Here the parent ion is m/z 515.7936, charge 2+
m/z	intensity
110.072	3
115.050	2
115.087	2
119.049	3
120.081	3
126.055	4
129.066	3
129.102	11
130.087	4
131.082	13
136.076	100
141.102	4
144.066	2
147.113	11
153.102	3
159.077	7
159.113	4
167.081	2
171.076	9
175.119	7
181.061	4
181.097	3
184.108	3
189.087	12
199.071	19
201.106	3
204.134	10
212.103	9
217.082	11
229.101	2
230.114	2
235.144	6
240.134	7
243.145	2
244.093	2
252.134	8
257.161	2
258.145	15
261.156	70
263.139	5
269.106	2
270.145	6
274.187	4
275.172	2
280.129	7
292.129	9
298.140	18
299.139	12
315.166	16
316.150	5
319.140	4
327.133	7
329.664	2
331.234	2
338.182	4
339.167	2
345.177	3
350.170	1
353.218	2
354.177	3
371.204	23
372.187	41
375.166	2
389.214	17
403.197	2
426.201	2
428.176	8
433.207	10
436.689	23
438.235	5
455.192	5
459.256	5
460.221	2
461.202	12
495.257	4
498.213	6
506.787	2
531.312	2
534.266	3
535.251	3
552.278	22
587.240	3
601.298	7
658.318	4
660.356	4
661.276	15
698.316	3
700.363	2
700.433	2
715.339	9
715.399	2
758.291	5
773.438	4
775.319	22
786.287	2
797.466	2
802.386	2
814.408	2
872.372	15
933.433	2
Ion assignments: 147.113 -> y1 +K, 331.234 -> y3 +LA, 531.312 -> y5 +AE, 660.356 -> y6 +E, 773.438 -> y7 +I, 258.145 -> b2 +EK, 129.102 -> y1-H2O, 130.087 -> y1-NH3, 240.134 -> b2-H2O, 353.218 -> b3-H2O, 506.787 -> precursor-H2O++
Proposed peptide: EKIEAELAK
How sure: fairly confident, 90%
Runners-up: none found
Precursor mass error: +2.0 ppm | Cleavages seen: 5 of 8 | Source protein: 14-3-3 protein (A0A0F7STT2) | Residues: 136-144

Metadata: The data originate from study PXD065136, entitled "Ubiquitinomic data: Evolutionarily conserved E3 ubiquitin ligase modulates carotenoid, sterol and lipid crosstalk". This one is from Phaffia rhodozyma. Experimental condition: strain: CBS 6938; genotype: wild type; material: cells; time: 12 h culture; extract: K-ε-GG ubiquitin remnant peptide enrichment. Proteins were digested with trypsin. Fragment spectra were generated by HCD and measured on Q Exactive HF-X.